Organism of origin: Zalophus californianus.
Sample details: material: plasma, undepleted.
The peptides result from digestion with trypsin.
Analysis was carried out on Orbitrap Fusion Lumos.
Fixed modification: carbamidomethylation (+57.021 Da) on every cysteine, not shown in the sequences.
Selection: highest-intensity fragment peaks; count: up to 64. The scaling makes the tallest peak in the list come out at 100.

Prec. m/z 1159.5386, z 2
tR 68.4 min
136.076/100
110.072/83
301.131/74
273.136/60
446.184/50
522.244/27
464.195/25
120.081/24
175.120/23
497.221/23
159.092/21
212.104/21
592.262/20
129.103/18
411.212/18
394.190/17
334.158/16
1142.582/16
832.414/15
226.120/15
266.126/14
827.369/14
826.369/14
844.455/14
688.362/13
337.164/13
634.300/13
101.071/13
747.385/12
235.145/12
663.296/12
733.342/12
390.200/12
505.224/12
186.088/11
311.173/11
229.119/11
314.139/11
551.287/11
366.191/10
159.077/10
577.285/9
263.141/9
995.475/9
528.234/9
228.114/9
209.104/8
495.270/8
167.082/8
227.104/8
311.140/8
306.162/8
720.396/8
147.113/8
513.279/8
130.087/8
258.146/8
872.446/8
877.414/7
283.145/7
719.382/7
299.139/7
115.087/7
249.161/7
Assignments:
m/z 147.113: y1
m/z 390.200: y3
m/z 505.224: y4
m/z 592.262: y5
m/z 663.296: y6
m/z 826.369: y7
m/z 301.131: b2
m/z 464.195: b3
m/z 577.285: b4
m/z 634.300: b5
m/z 747.385: b6
m/z 129.103: y1-H2O
m/z 130.087: y1-NH3
m/z 258.146: y2-H2O
m/z 446.184: b3-H2O
m/z 273.136: a2
m/z 159.077: internal AS
m/z 110.072: imm. H
m/z 136.076: imm. Y
m/z 159.092: imm. W
m/z 827.369: y7 13C
Best candidate: HYYIGIIETTWDYASDNEK, very high, 99%
Molecular formula: C106H148N24O35
Calculated mass: 2317.0539 Da
Bond coverage: 11 of 18
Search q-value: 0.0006
From protein: Ceruloplasmin (LOC113918504, A0A6J2CL08)
Species: Zalophus californianus
Neutral mass: 2317.063 Da
Residues the ladder does not order: H1-Y2, I7-D12, N17-E18